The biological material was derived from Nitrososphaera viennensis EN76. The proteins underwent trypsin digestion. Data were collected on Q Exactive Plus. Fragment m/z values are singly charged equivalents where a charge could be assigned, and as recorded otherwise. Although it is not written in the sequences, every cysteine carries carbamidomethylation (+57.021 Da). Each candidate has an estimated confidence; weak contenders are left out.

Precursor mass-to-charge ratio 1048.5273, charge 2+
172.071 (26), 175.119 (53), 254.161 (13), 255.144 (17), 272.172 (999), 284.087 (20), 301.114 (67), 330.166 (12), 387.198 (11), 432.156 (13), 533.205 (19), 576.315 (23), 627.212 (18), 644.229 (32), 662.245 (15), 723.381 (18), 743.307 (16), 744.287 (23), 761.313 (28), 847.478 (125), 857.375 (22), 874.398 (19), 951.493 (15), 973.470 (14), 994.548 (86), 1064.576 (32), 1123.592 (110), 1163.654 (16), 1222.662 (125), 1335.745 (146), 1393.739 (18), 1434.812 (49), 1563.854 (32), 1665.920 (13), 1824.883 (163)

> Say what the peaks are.
175.119 is y1, 272.172 is y2, 387.198 is y3, 847.478 is y7, 994.548 is y8, 1123.592 is y9, 1222.662 is y10, 1335.745 is y11, 1434.812 is y12, 1563.854 is y13, 172.071 is b2, 301.114 is b3, 432.156 is b4, 533.205 is b5, 662.245 is b6, 761.313 is b7, 874.398 is b8, 973.470 is b9, 1824.883 is b16, 254.161 is y2-H2O, 255.144 is y2-NH3, 284.087 is b3-NH3, 644.229 is b6-H2O, 743.307 is b7-H2O, 744.287 is b7-NH3, 857.375 is b8-NH3, 330.166 is internal-TEV, 576.315 is internal-PHLID

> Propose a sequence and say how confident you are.
  GNEMTEVLVEFPHLIDPR [very high]

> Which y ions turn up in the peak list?
y1, y2, y3, y7, y8, y9, y10, y11, y12 and y13.